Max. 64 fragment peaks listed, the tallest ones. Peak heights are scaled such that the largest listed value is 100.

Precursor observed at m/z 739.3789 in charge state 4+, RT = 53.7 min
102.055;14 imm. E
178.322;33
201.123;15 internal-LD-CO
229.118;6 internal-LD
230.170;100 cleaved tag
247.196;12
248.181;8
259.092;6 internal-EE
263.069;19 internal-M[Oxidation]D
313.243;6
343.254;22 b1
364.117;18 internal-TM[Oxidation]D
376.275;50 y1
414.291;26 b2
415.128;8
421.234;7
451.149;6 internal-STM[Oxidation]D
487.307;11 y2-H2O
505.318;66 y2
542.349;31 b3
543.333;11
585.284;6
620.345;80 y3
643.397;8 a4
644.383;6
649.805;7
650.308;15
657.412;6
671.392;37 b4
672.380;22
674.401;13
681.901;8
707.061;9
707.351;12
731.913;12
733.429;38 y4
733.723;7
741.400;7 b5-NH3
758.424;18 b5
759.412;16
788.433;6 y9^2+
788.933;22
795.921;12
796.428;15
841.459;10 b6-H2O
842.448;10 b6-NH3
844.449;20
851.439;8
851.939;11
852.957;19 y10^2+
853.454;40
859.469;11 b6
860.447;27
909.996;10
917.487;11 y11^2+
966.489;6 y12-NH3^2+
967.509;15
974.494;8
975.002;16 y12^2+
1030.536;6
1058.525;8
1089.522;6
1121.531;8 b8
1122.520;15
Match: [TMT6plex]-LAQESTM[Oxidation]DEENDK[TMT6plex]QQLDEK[TMT6plex]
Estimated confidence: 0.75
Not ruled out: anything else (0.25)
Precursor neutral mass: 2953.486 Da

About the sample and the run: Biological source: Mus musculus. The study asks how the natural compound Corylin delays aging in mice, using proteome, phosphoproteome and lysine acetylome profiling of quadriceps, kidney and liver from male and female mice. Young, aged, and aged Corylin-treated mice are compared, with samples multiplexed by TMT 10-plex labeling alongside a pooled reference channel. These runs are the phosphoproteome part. Experimental condition: strain: C57BL/6J; material: quadriceps muscle; extract: TiO2 phosphopeptide enrichment (acetyl-lysine flow-through); sex: female; mixed groups: young, aged, aged + Corylin, pooled reference. The digest was prepared with trypsin. Acquired on Orbitrap Fusion Lumos.